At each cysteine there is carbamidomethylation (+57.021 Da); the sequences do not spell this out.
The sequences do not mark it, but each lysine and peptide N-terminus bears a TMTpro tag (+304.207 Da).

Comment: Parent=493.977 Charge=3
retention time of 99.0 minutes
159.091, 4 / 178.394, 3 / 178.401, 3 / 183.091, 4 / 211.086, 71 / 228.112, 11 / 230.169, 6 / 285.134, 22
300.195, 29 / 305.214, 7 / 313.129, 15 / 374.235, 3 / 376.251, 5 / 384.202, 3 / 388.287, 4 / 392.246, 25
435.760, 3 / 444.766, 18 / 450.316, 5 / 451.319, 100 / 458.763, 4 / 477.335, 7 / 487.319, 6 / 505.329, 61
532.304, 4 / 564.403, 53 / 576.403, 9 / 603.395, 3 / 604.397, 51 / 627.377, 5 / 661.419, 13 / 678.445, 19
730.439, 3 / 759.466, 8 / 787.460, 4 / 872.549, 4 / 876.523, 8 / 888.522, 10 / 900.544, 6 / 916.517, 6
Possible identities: {"SLVGS[Dehydrated]WLK": "90%"}
Modified residues: dehydration on S5
Chemical formula: C58[13C]14H116N12[15N]4O16
Calculated mass: 1478.9106 Da
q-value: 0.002
Protein match: Uncharacterized protein KIAA0930 (KIAA0930, Q6ICG6)
Residues: 358-365
Precursor neutral mass: 1478.909 Da
Order not shown by the fragments: none
Peak identities: 451.319 (y1), 564.403 (y2), 876.523 (y5), 392.246 (b1), 505.329 (b2), 604.397 (b3), 661.419 (b4), 730.439 (b5), 916.517 (b6), 487.319 (b2-H2O), 477.335 (a2), 576.403 (a3), 888.522 (a6), 313.129 (internal GS[Dehydrated]W), 159.091 (imm(W)), 305.214 (whole tag)

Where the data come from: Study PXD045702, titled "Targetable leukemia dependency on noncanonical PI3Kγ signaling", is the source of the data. Sample species: Homo sapiens. Recorded for this sample: extract: phosphopeptide enrichment (Fe-NTA). Protease: trypsin. Fragmentation by HCD; spectra measured on Orbitrap Fusion Lumos.